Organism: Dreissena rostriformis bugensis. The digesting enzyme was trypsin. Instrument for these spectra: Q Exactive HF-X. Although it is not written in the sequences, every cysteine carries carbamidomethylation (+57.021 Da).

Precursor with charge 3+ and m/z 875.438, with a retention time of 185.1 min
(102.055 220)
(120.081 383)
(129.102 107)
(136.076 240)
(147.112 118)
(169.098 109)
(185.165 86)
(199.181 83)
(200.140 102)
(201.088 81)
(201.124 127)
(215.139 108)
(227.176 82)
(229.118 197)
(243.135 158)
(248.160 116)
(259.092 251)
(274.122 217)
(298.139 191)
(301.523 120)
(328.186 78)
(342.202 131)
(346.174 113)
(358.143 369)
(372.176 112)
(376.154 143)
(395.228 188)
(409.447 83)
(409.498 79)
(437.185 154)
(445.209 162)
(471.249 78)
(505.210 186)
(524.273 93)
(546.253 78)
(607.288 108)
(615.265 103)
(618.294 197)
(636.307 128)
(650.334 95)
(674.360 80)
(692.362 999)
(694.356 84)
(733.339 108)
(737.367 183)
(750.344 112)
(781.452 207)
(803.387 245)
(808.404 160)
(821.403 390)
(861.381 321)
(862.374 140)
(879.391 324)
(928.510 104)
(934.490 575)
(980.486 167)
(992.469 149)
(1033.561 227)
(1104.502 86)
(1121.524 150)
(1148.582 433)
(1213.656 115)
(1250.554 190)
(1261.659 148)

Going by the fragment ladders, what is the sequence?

The 3+ precursor at m/z 875.438 corresponds to a neutral mass of 2623.292 Da.

y series, reading in from the C-terminus, initial value water plus a proton (19.018):
y1 147.112: +128.094 = K
y2 248.160: +101.048 = T
y3 395.228: +147.068 = F
y4 524.273: +129.045 = E
y6 692.362: +168.089 = maybe A + P; order not shown
y7 821.403: +129.041 = E
y8 934.490: +113.087 = L/I
y9 1033.561: +99.071 = V
y10 1148.582: +115.021 = D
y11 1261.659: +113.077 = L/I
How far from the last y ion to MH+? 1362.64 = a stretch of undetermined residues

b series read N-terminus first; origin at a proton (1.007):
b2 229.118: +228.111 = maybe D + L/I, or E + V, or M + P; order not shown
b3 376.154: +147.036 = M(+15.99)
b5 636.307: +260.153 = maybe F + L/I; order not shown
b6 750.344: +114.037 = N
b7 879.391: +129.047 = E
b8 992.469: +113.078 = L/I
b9 1121.524: +129.055 = E
b10 1250.554: +129.030 = E

Given the precursor mass, the b ion at 1250.554 and the y ion at 1261.659 break bonds that are 113.09 apart: L/I

The steps fix (228.111 Da)M(+15.99)(260.153 Da)NELEELLDVLE(168.089 Da)EFTK, where a mass stands for residues that they leave open. Leu and Ile weigh the same, so both are written L.

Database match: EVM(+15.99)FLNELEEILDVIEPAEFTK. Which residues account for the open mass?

Gap 228.111 -> EV (228.111)
Gap 260.153 -> FL (260.152)
Gap 168.089 -> PA (168.090)
Whole peptide: calculated 2623.298 Da, measured 2623.292.

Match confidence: 0.99
What each peak is:
m/z 102.055: a1
m/z 120.081: immonium F
m/z 129.102: y1-H2O
m/z 147.112: y1
m/z 169.098: int PA
m/z 199.181: int IL-CO
m/z 201.088: int AE
m/z 201.124: a2
m/z 215.139: int EL-CO
m/z 227.176: int IL
m/z 229.118: b2
m/z 243.135: int EL
m/z 248.160: y2
m/z 259.092: int EE
m/z 298.139: int EPA
m/z 328.186: int LDV
m/z 342.202: int ILD
m/z 358.143: b3-H2O
m/z 372.176: int ELE
m/z 376.154: b3
m/z 395.228: y3
m/z 445.209: int PAEF
m/z 505.210: b4-H2O
m/z 524.273: y4
m/z 546.253: int PAEFT
m/z 618.294: b5-H2O
m/z 636.307: b5
m/z 674.360: y6-H2O
m/z 692.362: y6
m/z 750.344: b6
m/z 803.387: y7-H2O
m/z 808.404: y14-NH3(2+)
m/z 821.403: y7
m/z 861.381: b7-H2O
m/z 862.374: b7-NH3
m/z 879.391: b7
m/z 934.490: y8
m/z 992.469: b8
m/z 1033.561: y9
m/z 1104.502: b9-NH3
m/z 1121.524: b9
m/z 1148.582: y10
m/z 1250.554: b10
m/z 1261.659: y11